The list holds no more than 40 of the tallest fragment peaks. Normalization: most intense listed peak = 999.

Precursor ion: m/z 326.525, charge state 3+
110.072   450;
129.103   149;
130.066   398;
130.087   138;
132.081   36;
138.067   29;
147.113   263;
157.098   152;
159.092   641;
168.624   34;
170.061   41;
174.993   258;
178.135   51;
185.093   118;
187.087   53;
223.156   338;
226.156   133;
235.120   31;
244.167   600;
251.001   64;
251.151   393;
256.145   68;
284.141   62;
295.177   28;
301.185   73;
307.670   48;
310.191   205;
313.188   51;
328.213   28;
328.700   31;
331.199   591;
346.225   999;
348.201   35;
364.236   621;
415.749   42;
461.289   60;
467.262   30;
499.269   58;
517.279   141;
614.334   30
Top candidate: HILPWSPK 99%
Share of listed intensity explained: 81% | Organism: Homo sapiens | Measured neutral mass: 976.553 Da | Residues the ladder does not order: H1-I2
Assigned peaks:
110.072,immonium H
129.103,y1-H2O
130.087,y1-NH3
147.113,y1
157.098,y3-H2O(2+)
159.092,immonium W
185.093,SP internal
223.156,a2
226.156,y2-H2O
244.167,y2
251.151,b2
256.145,PW-CO internal
284.141,PW internal
307.670,y5(2+)
313.188,y3-H2O
331.199,y3
346.225,b3-H2O
364.236,b3
461.289,b4
499.269,y4-H2O
517.279,y4
614.334,y5

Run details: Origin (species): Homo sapiens. The spectra were recorded with HCD fragmentation.